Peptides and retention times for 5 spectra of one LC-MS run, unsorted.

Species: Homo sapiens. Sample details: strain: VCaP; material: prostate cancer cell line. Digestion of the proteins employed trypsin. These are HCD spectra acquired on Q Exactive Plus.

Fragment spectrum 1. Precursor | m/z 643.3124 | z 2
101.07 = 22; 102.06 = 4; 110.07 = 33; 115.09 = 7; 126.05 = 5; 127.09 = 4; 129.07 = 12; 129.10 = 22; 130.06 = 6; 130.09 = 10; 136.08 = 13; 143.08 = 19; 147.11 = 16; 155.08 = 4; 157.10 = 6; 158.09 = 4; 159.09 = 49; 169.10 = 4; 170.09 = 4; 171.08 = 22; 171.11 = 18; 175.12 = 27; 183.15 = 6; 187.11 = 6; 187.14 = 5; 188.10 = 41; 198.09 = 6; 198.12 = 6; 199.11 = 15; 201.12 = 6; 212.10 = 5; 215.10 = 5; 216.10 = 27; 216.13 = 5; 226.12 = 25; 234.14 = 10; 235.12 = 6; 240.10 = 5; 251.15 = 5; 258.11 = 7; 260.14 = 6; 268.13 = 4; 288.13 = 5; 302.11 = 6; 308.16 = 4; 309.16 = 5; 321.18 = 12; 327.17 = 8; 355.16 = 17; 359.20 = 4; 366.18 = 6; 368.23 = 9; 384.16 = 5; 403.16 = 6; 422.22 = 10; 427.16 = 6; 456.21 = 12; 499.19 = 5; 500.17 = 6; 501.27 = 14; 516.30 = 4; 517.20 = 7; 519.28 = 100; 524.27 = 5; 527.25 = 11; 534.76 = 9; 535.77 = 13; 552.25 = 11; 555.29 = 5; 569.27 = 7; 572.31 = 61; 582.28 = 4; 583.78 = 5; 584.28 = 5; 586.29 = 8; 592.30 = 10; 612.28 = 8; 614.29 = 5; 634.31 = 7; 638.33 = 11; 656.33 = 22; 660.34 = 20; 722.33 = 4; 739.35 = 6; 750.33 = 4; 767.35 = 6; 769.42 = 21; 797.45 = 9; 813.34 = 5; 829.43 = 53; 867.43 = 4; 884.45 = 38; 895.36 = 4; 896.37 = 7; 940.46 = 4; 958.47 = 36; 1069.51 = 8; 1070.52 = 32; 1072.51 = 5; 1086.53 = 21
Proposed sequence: NTWN(+0.98)LHPTSSK
Conf.: high, 99%
Peak assignments: 110.07 immonium H, 129.10 y1-H2O, 130.09 y1-NH3, 147.11 y1, 159.09 immonium W, 171.11 internal PT-CO, 188.10 a2, 198.09 b2-H2O, 199.11 internal PT, 216.10 b2, 216.13 y2-H2O, 234.14 y2, 235.12 internal HP, 251.15 internal LH, 260.14 y5²⁺, 288.13 internal TW, 302.11 internal WN(+0.98), 321.18 y3, 366.18 internal N(+0.98)LH, 384.16 b3-H2O, 403.16 internal TWN(+0.98), 422.22 y4, 499.19 b4-H2O, 500.17 b4-NH3, 501.27 y5-H2O, 517.20 b4, 519.28 y5, 527.25 y9-NH3²⁺, 535.77 y9²⁺, 552.25 internal WN(+0.98)LH, 586.29 y10²⁺, 612.28 b5-H2O, 634.31 parent-H2O²⁺, 638.33 y6-H2O, 656.33 y6, 739.35 a6, 767.35 b6, 769.42 y7, 884.45 y8, 1070.52 y9
Retention time: 37.6 min

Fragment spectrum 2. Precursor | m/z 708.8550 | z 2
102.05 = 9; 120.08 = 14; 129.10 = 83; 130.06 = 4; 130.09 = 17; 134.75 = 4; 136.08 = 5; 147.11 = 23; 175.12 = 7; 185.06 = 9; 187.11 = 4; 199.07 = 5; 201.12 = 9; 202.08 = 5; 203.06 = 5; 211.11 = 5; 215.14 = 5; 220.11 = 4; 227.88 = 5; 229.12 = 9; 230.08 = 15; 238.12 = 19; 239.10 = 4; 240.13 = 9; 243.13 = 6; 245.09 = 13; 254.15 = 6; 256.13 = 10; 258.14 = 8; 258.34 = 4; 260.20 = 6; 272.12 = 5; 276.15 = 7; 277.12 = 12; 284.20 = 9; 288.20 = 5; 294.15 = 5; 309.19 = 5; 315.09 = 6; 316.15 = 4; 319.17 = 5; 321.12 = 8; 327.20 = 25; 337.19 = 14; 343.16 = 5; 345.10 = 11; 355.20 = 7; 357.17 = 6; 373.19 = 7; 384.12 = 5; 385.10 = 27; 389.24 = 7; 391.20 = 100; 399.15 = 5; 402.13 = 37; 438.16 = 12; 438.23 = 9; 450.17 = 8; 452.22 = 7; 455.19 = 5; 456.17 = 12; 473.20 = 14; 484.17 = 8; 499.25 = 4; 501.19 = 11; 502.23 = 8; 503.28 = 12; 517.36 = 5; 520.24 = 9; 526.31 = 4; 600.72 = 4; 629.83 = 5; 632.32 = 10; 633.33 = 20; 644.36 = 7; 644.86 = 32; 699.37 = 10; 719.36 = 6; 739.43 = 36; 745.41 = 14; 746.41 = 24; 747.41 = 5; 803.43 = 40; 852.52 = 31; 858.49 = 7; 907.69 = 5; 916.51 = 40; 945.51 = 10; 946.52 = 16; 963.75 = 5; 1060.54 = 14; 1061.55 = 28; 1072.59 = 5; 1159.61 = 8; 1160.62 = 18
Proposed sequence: DNN(+0.98)GVIGLLEPM(+15.99)K
Conf.: fairly high, 95%
Alternatives: DN(+0.98)NGVIGLLEPM(+15.99)K [very low, 5%]
The doubt is over which residue is modified.
Peak assignments, taking the likeliest candidate: 102.05 immonium E, 129.10 y1-H2O, 130.09 y1-NH3, 147.11 y1, 202.08 a2, 230.08 b2, 277.12 y2-NH3, 284.20 internal IGL, 294.15 y2, 327.20 y3-CH4SO, 345.10 b3, 373.19 y3-H2O, 384.12 b4-H2O, 385.10 b4-NH3, 391.20 y3, 402.13 b4, 473.20 a5, 484.17 b5-NH3, 501.19 b5, 502.23 y4-H2O, 520.24 y4, 633.33 y5, 739.43 y7-CH4SO, 746.41 y6, 803.43 y7, 916.51 y8, 1072.59 y10
Retention time: 75.2 min

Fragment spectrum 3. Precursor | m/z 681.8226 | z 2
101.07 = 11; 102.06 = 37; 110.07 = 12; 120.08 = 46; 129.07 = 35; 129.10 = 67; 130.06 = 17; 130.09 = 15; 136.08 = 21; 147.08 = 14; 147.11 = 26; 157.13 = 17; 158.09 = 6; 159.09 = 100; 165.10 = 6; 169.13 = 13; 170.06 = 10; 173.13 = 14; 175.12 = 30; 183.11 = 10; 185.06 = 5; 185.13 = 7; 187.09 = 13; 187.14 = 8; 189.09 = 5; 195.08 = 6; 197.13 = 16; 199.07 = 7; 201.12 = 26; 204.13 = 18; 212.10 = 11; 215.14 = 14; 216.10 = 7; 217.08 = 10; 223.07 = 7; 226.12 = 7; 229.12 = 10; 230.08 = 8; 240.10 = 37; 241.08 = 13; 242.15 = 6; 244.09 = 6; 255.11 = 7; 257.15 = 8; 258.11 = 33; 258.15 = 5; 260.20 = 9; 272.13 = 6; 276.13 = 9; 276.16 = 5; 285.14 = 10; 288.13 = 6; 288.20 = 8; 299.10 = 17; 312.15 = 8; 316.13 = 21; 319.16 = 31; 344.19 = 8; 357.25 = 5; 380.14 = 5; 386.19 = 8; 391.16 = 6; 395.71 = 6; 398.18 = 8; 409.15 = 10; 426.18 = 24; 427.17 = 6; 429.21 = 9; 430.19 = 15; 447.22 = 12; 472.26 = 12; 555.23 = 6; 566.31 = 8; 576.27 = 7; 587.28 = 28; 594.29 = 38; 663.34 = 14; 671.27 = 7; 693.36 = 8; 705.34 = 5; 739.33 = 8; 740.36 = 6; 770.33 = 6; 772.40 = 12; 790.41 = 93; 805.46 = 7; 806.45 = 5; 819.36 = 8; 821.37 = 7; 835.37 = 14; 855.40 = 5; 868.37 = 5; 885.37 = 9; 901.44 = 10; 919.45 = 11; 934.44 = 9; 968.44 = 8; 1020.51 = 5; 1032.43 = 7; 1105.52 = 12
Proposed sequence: EQWEPVFQN(+0.98)GK
Conf.: high, 99%
Peak assignments: 101.07 immonium Q, 102.06 a1, 120.08 immonium F, 129.10 y1-H2O, 130.09 y1-NH3, 147.11 y1, 159.09 immonium W, 169.13 internal PV-CO, 197.13 internal PV, 204.13 y2, 240.10 b2-H2O, 241.08 b2-NH3, 244.09 internal QN(+0.98), 258.11 b2, 288.13 internal WE-CO, 316.13 internal WE, 319.16 y3, 344.19 internal PVF, 391.16 internal FQN(+0.98), 395.71 y7²⁺, 426.18 b3-H2O, 429.21 y4-H2O, 430.19 y4-NH3, 447.22 y4, 472.26 internal PVFQ, 587.28 internal PVFQN(+0.98), 594.29 y5, 693.36 y6, 790.41 y7, 901.44 y8-H2O, 919.45 y8, 1105.52 y9
Retention time: 56.7 min

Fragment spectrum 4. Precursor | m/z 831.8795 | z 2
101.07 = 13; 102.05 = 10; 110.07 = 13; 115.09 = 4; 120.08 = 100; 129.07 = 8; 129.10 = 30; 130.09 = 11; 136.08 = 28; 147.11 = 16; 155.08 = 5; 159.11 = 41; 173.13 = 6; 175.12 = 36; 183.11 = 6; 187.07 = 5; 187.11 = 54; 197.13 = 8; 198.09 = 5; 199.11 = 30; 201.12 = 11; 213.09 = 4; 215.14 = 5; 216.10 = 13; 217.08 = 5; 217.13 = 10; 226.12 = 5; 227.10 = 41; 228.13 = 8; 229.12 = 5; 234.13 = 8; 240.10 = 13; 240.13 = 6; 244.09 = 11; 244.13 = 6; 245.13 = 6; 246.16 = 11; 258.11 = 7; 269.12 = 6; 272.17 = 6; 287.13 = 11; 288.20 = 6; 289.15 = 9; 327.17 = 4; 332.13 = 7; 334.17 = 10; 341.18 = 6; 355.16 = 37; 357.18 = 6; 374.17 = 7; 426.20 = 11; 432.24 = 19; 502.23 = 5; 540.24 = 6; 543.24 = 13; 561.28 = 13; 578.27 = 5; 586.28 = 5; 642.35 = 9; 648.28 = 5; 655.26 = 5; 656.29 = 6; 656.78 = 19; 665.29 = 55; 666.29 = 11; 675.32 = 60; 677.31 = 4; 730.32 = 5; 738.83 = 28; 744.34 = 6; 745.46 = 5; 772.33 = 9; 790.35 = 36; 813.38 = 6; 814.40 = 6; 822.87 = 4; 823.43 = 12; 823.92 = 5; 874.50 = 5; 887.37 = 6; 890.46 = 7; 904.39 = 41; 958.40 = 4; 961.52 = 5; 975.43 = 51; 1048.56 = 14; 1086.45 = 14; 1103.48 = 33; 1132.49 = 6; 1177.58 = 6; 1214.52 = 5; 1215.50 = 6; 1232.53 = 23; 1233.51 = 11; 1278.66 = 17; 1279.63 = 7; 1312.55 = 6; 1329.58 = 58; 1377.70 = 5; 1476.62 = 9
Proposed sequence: SVFPEQANN(+0.98)NEWAR
Conf.: fairly high, 90%
Alternatives: SVFPEQANNN(+0.98)EWAR [very low, 5%]
The doubt is over which residue is modified.
Peak assignments, taking the likeliest candidate: 101.07 immonium Q, 102.05 immonium E, 120.08 immonium F, 159.11 a2, 175.12 y1, 187.11 b2, 199.11 internal PE-CO, 216.10 internal NE-CO, 217.13 internal FP-CO, 227.10 internal PE, 240.10 internal EQ-H2O, 244.09 internal NE, 245.13 internal FP, 246.16 y2, 258.11 internal EQ, 334.17 b3, 355.16 internal PEQ, 374.17 internal FPE, 426.20 internal PEQA, 432.24 y3, 502.23 internal FPEQ, 540.24 internal PEQAN, 543.24 y9-H2O²⁺, 561.28 y4, 656.29 y11-H2O²⁺, 656.78 y11-NH3²⁺, 665.29 y11²⁺, 675.32 y5, 730.32 y12-NH3²⁺, 738.83 y12²⁺, 772.33 y6-H2O, 790.35 y6, 822.87 parent-H2O²⁺, 887.37 y7-NH3, 904.39 y7, 958.40 y8-NH3, 975.43 y8, 1086.45 y9-NH3, 1103.48 y9, 1214.52 y10-H2O, 1215.50 y10-NH3, 1232.53 y10, 1312.55 y11-NH3, 1329.58 y11
Retention time: 56.0 min

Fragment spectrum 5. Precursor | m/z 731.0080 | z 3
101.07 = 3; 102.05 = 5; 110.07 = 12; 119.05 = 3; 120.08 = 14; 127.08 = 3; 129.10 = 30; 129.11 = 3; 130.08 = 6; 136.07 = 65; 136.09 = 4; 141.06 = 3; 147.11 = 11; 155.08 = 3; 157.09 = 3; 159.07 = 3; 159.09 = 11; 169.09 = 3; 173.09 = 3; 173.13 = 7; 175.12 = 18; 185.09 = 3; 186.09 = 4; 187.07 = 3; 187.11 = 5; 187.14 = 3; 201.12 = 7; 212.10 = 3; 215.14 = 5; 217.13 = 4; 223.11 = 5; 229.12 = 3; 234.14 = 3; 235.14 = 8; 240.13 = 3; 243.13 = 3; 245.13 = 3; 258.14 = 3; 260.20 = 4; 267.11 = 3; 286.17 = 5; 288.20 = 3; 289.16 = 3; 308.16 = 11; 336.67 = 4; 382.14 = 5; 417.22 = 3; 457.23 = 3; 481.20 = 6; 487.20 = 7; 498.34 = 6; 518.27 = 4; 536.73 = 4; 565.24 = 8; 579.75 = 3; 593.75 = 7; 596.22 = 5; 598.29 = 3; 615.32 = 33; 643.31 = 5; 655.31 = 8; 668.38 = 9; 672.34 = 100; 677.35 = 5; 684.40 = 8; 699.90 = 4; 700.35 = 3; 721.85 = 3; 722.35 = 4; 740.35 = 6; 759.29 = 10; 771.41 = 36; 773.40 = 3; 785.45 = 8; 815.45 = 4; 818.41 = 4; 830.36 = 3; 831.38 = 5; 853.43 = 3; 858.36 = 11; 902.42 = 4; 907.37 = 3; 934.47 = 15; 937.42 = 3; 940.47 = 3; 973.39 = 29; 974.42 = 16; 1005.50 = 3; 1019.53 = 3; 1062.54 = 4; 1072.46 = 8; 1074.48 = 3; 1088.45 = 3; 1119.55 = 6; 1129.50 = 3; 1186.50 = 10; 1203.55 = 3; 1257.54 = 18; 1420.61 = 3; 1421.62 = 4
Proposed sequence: N(+0.98)EHVDYVDVGGAYVGPTQNR
Conf.: high, 98%
Peak assignments: 101.07 immonium Q, 102.05 immonium E, 110.07 immonium H, 136.07 immonium Y, 175.12 y1, 186.09 internal GGA, 267.11 internal EH, 289.16 y2, 308.16 y5²⁺, 336.67 y6²⁺, 382.14 b3, 417.22 y3, 481.20 b4, 487.20 b8²⁺, 518.27 y4, 536.73 b9²⁺, 565.24 b10²⁺, 593.75 b11²⁺, 596.22 b5, 598.29 y5-NH3, 615.32 y5, 655.31 y6-NH3, 672.34 y6, 759.29 b6, 771.41 y7, 858.36 b7, 934.47 y8, 973.39 b8, 1005.50 y9, 1062.54 y10, 1072.46 b9, 1119.55 y11, 1186.50 b11, 1257.54 b12, 1420.61 b13, 1421.62 b13 isotope
Retention time: 55.7 min